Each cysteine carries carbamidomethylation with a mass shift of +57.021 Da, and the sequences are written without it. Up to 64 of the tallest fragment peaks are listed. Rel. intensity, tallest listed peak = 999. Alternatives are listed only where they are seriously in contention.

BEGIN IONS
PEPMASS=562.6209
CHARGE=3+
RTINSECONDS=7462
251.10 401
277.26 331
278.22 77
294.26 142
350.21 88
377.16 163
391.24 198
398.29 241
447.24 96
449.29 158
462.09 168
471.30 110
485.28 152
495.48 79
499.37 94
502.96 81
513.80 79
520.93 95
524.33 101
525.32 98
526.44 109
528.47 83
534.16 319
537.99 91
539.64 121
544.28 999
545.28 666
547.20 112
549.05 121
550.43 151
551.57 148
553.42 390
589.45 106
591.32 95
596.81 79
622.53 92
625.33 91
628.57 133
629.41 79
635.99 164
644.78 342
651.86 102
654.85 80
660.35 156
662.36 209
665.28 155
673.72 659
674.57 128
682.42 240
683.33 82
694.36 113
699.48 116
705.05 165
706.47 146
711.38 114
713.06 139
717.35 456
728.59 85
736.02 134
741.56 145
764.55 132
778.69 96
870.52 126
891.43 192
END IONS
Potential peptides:
- TNFDLANDLGNLVNR(+10) (85%)
Monoisotopic mass: 1684.8408 Da; Precursor mass error: +0.0 ppm; Share of listed intensity explained: 16%; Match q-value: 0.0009; Protein match: Methionine--tRNA ligase (metG, P67578); Residues: 356-370; Observed mass: 1684.841 Da
Peak assignments:
  644.78 b12^2
  398.29 y3 or y7^2
  682.42 y6
  662.36 b6 or y12^2
  891.43 b8
  736.02 y13^2
  694.36 b13^2
  591.32 b5
  625.33 y5
  683.33 y6 M+1
  502.96 b9^2

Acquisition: The sample was obtained from Staphylococcus aureus subsp. aureus str. Newman. The enzyme used for digestion was trypsin. The data were collected using CID fragmentation. Fragment m/z values are accurate only to about 0.5.